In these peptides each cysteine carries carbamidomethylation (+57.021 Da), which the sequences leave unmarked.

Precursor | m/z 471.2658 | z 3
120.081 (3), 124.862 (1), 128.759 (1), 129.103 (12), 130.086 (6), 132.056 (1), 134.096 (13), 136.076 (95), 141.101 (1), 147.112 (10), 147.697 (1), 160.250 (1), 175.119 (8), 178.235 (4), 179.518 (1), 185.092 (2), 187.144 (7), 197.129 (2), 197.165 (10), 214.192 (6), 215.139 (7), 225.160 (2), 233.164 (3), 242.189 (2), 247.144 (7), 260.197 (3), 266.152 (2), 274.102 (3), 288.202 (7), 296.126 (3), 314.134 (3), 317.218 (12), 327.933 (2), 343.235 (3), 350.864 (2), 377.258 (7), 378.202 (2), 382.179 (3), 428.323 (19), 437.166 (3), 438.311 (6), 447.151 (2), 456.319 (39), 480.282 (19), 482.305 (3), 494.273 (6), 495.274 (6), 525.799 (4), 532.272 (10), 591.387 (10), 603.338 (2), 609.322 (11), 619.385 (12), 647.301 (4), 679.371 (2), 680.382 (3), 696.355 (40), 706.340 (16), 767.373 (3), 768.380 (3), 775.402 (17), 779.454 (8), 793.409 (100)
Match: KITIYPSEYGLK
Certainty: secure, 99%
Other contenders: none
PTMs: none
Molecular formula: C67H106N14O19
Calculated monoisotopic mass: 1410.7759 Da
Precursor error: -0.2 ppm
Intensity explained: 75%
Bonds covered: 10 of 11
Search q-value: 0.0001
Precursor neutral mass: 1410.776 Da
Stretches of unproven order: K1-I2
Ion assignments: 129.103 y1-H2O; 130.086 y1-NH3; 136.076 imm Y; 147.112 y1; 185.092 int PS; 187.144 int IT-CO; 197.129 int IT-H2O; 214.192 a2; 215.139 int IT; 225.160 b2-NH3; 242.189 b2; 260.197 y2; 296.126 int PSE-H2O; 314.134 int PSE; 317.218 y3; 343.235 b3; 378.202 int TIY; 428.323 a4; 437.166 int SEYG; 438.311 b4-H2O; 456.319 b4; 480.282 y4; 591.387 a5; 609.322 y5; 619.385 b5; 647.301 int PSEYGL; 696.355 y6; 775.402 y7-H2O; 793.409 y7

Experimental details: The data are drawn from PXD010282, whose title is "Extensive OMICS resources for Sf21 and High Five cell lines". Species in the dataset: Spodoptera frugiperda and Trichoplusia ni. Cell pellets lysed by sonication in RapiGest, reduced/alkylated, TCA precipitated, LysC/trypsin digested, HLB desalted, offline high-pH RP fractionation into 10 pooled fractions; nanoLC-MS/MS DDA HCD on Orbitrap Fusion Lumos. Sample conditions: strain: High Five; material: cells; extract: tryptic peptides, high pH reversed-phase prefractionated; method: MaxQuant Andromeda peak list, HCD FTMS. Proteolysis: trypsin. Peaks come from MaxQuant's processed lists, in which most multiply charged fragments are given as 1+.